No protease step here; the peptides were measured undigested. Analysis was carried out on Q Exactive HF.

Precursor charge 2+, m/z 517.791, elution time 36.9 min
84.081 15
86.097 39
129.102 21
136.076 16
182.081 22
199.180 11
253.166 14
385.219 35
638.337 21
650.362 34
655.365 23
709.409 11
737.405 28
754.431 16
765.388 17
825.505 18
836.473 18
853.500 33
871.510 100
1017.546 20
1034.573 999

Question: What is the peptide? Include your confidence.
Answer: IRDNRVVY (firm, 99%)

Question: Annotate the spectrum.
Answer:
- y1 +Y, 182.08
- y5, 650.36
- y6 +D, 765.39
- b3 +IRD, 385.22
- b5 +NR, 655.37
- b6 +V, 754.43
- b7 +V, 853.50
- b2-NH3, 253.17
- b5-NH3, 638.34
- b6-NH3, 737.41
- b7-NH3, 836.47
- a7, 825.51
- p, 1034.57
- imm L/I, 86.10
- imm Y, 136.08

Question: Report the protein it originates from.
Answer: T-complex protein 1 subunit epsilon (CCT5, P48643, Homo sapiens), residues 413 to 420.